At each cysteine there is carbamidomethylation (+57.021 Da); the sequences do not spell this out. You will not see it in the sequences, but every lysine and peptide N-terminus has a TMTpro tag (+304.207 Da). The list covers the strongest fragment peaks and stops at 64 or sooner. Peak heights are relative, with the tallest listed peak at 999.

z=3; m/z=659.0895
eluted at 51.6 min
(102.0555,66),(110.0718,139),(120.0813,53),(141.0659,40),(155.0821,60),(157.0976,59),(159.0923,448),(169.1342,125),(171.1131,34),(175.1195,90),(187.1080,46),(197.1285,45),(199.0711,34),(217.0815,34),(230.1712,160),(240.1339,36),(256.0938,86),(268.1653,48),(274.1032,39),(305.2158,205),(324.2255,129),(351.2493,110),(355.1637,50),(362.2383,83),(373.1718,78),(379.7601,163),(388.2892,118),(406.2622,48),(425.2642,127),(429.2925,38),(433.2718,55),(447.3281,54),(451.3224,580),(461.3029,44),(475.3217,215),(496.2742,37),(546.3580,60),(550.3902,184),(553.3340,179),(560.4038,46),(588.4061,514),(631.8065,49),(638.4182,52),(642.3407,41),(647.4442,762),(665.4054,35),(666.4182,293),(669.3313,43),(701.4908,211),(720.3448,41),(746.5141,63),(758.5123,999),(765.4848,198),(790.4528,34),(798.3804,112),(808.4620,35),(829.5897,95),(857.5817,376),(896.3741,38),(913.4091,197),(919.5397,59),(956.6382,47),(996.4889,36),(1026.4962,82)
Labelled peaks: {"y1": 451.3224, "y2": 550.3902, "y3": 647.4442, "y3²⁺": 324.2255, "y4": 746.5141, "b1": 362.2383, "b2": 475.3217, "b3": 588.4061, "b4": 701.4908, "b5": 758.5123, "b6": 857.5817, "a2": 447.3281, "a6": 829.5897, "int. GV": 157.0976, "int. VP-CO": 169.1342, "int. LG": 171.1131, "int. VP": 197.1285, "int. TD-H2O": 199.0711, "int. TD": 217.0815, "int. GTD-H2O": 256.0938, "int. GTD": 274.1032, "int. VGTD": 373.1718, "intact tag": 305.2158}
Proposed sequence: GILLGVVGTDVPVK
Confidence: 99%
Competing matches: -
Elemental formula: C79[13C]14H161N17[15N]4O24; Error: +4.7 ppm; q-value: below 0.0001; Source protein: Voltage-dependent calcium channel subunit alpha-2/delta-3 (Cacna2d3, Q9Z1L5); Observed mass: 1974.247 Da; Residues whose order the peaks leave open: V7-D10

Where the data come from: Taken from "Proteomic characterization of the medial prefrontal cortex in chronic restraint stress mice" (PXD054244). The sample was obtained from Mus musculus. Experimental condition: material: medial prefrontal cortex. Protein cleavage by trypsin. MS instrument: Orbitrap Fusion Lumos.